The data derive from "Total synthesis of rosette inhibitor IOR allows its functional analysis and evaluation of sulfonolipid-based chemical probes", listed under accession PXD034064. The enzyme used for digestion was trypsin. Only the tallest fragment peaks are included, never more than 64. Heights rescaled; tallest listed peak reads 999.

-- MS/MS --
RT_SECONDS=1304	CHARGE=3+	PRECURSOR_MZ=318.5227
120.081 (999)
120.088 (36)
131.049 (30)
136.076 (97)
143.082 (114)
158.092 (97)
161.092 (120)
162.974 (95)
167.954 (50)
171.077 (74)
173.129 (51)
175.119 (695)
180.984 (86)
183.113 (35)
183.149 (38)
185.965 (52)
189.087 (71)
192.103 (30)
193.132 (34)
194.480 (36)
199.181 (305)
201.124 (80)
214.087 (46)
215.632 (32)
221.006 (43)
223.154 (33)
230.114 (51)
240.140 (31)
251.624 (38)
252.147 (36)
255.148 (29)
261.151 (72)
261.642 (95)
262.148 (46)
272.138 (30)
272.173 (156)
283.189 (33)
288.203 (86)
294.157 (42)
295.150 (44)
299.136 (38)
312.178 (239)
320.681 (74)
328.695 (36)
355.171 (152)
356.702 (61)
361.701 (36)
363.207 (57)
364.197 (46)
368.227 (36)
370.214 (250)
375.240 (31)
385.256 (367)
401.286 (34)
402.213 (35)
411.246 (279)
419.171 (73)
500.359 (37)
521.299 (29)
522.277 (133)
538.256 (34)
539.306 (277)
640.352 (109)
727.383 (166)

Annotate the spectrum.
175.119 -> y1 +R, 312.178 -> y2 +H, 411.246 -> y3 +V, 539.306 -> y4 +Q, 640.352 -> y5 +T, 320.681 -> y5²⁺, 727.383 -> y6 +S, 364.197 -> y6²⁺, 158.092 -> y1-NH3, 295.150 -> y2-NH3, 522.277 -> y4-NH3, 261.642 -> y4-NH3²⁺, 199.181 -> a2

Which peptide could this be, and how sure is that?
#1 LISTQVHR (99%)